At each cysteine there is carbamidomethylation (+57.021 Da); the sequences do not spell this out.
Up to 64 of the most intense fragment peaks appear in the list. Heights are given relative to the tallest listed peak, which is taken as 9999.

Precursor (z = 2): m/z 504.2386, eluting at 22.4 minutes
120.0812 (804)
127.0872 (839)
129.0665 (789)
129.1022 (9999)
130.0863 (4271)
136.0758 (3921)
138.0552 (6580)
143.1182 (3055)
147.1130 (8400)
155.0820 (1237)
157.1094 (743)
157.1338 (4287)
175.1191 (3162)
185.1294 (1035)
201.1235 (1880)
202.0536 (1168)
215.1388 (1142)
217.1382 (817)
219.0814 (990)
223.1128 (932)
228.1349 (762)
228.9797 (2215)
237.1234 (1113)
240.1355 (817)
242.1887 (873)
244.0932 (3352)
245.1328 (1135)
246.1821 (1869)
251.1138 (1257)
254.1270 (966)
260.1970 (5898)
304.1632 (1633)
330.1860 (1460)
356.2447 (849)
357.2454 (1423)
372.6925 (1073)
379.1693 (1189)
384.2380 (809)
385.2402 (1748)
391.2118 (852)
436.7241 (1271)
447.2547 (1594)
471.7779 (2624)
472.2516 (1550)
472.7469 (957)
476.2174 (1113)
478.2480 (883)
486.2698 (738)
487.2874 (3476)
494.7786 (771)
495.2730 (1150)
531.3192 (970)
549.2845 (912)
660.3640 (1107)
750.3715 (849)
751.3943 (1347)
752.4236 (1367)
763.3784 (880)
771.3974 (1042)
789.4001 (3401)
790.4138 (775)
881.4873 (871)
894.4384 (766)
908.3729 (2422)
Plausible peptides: {"AM(ox)EEDGVLK": 0.99}
Mods: oxidation on M2
Mass error: -1.5 ppm
Bonds covered: 5 of 8
Precursor neutral mass: 1006.463 Da
Order not fixed by the main ion series: A1-M2, D5-V7
Peaks accounted for: 147.1130 (y1), 260.1970 (y2), 531.3192 (y5), 660.3640 (y6), 789.4001 (y7), 219.0814 (b2), 129.1022 (y1-H2O), 130.0863 (y1-NH3), 242.1887 (y2-H2O), 771.3974 (y7-H2O), 155.0820 (b2-CH4SO)

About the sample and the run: Recorded for this sample: organism: Metallosphaera javensis; material: whole cells; treatment: none (host monoculture). Digestion was done with trypsin. Data were collected with HCD fragmentation on Orbitrap Exploris 480.